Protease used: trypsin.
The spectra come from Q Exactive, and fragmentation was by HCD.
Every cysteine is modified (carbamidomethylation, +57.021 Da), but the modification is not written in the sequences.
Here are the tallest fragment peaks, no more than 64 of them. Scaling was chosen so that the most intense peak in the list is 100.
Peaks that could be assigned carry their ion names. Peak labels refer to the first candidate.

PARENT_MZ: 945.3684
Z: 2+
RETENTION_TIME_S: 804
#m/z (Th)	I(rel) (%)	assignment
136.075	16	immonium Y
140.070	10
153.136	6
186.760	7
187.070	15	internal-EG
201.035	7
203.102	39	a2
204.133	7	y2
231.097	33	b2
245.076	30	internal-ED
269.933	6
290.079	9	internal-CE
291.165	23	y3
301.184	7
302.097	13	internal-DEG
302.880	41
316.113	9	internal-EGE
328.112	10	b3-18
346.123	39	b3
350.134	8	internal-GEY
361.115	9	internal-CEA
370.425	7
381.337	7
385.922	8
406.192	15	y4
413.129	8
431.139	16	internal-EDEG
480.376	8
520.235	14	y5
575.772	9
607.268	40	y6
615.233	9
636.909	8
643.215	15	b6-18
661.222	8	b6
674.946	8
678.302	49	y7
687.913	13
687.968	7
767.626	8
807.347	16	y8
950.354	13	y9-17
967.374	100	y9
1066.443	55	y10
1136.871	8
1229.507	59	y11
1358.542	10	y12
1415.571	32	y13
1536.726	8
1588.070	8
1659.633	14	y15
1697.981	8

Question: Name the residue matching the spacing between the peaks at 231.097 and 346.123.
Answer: Taking the difference yields 115.026, in agreement with aspartate (D), residue mass 115.027.

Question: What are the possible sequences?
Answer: TEDEGEYVCEASNDSGK
Match confidence: near certain, 99%

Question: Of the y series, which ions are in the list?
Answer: y2, y3, y4, y5, y6, y7, y8, y9, y10, y11, y12, y13 and y15.

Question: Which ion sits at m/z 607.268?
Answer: The peak at m/z 607.268 belongs to y6, i.e. the last 6 residues (SNDSGK), charge 1+.

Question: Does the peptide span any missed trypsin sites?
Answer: No, none.

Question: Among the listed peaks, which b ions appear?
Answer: b2, b3 and b6.